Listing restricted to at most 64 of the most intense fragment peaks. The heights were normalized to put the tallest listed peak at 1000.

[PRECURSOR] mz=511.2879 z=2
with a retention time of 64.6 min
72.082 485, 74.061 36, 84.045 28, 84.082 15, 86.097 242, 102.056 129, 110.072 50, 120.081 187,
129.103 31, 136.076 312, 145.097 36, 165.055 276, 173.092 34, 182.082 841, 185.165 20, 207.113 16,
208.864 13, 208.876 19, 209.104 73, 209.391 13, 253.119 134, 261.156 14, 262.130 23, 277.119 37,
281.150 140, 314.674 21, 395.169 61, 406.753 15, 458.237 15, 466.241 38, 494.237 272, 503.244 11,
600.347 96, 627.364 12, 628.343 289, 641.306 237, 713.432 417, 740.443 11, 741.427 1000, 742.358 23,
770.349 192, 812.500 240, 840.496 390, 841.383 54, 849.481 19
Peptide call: TAERGLIVY [very strong, 99%]
Modified residues: none | Molecular formula: C46H76N12O14 | Error: +0.8 ppm | Share of listed intensity explained: 72% | Protein match: mRNA export factor RAE1 (RAE1, P78406) | Location: 187-195 | Precursor neutral mass: 1020.561 Da | Stretches of unproven order: T1-A2, E3-R4, G5-L6
Peak assignments: 72.08 = immonium V, 74.06 = a1, 84.05 = immonium E-H2O, 86.10 = immonium L/I, 102.06 = immonium E, 136.08 = immonium Y, 145.10 = a2, 173.09 = b2, 182.08 = y1, 281.15 = y2, 314.67 = b6(2+), 458.24 = b4, 600.35 = a6, 628.34 = b6, 713.43 = a7, 741.43 = b7, 812.50 = a8, 840.50 = b8, 849.48 = y7
Likely also present: HAADVFEAY (2+), giving 209.10 = b2, 253.12 = y2, 395.17 = b4, 494.24 = b5, 641.31 = b6, 770.35 = b7, 841.38 = b8

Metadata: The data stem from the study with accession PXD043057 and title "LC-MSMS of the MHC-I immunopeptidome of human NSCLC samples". Derived from Homo sapiens. Sample details: material: lung tumor tissue; clinical group: non-small cell lung carcinoma; extract: MHC class I immunoprecipitation (W6/32), eluted peptides. Enzyme: none (no digestion step). For these measurements the instrument was orbitrap.